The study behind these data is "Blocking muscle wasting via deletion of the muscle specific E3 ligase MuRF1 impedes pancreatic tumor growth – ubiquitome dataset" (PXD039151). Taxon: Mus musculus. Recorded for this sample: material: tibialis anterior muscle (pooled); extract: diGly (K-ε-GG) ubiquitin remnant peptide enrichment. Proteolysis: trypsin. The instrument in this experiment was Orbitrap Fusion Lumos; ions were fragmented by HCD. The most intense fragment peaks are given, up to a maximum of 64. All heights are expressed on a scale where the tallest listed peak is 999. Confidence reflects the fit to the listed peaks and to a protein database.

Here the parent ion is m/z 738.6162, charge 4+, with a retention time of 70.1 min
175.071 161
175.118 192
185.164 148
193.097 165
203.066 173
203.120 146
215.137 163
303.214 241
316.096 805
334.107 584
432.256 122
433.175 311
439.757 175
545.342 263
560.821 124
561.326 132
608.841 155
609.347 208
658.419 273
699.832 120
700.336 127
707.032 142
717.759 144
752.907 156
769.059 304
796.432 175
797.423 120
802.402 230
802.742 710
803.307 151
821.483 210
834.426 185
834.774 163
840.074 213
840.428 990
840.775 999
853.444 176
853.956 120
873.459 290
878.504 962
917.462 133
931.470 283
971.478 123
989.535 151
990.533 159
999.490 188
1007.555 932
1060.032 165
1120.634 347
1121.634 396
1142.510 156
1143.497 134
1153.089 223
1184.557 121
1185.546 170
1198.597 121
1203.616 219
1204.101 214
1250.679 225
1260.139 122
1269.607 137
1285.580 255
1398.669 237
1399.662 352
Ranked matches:
- DSMVLTWTR[Deamidated]PVDDGGAEIEGYILEKR | 0.30
Neutral mass: 2950.436 Da
Assignments: 175.12 is y(1), 303.21 is y(2), 432.26 is y(3), 545.34 is y(4), 658.42 is y(5), 821.48 is y(6), 878.50 is y(7), 439.76 is y(7)^2, 1007.56 is y(8), 1120.63 is y(9), 560.82 is y(9)^2, 1060.03 is y(19)^2, 707.03 is y(19)^3, 1153.09 is y(20)^2, 769.06 is y(20)^3, 1203.62 is y(21)^2, 802.74 is y(21)^3, 1260.14 is y(22)^2, 840.43 is y(22)^3, 873.46 is y(23)^3, 203.07 is b(2), 334.11 is b(3), 433.18 is b(4), 989.54 is y(8)-H2O, 990.53 is y(8)-NH3, 316.10 is b(3)-H2O, 1269.61 is b(11)-H2O, 175.07 is a(2), 215.14 is int. LT, 561.33 is y(9)^2 isotope, 1121.63 is y(9) isotope